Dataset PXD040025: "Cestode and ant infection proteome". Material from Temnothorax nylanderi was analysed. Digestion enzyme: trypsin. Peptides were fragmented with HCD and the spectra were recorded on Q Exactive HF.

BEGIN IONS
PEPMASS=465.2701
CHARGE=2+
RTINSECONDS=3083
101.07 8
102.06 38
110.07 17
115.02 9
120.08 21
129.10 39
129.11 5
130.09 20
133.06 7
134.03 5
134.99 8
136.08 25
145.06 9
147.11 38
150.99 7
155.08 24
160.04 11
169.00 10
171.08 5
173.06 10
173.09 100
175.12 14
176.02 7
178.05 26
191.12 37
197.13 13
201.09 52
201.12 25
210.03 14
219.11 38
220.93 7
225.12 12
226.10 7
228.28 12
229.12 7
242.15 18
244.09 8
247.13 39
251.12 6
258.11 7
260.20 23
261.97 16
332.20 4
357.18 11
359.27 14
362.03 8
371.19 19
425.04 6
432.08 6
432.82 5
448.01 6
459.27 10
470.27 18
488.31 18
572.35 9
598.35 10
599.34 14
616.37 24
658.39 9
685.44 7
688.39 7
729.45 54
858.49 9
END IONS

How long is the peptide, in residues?
Number of residues: 8.

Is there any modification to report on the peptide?
No, nothing to report.

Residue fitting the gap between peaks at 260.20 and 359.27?
A difference of 99.07 is observed; it matches valine (V), residue mass 99.07.

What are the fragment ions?
a2 173.09 | y6 729.45 | b2 201.09 | y1-H2O 129.10 | y1 147.11 | imm E 102.06 | y5 616.37 | y2 260.20 | y1-NH3 130.09 | int. ELQ 371.19 | int. LQEV 470.27 | y4 488.31 | y3 359.27 | y5-NH3 599.34 | int. QEV 357.18 | y5-H2O 598.35 | y7 858.49 | imm Q 101.07

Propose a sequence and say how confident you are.
AELQEVIK
Match confidence: confident, 99%

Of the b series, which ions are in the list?
b2.

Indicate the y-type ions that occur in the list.
y1, y2, y3, y4, y5, y6 and y7.

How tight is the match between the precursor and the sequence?
Calculation gives m/z 465.2687, hence an error of +2.9 ppm.

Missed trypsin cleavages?
No missed sites.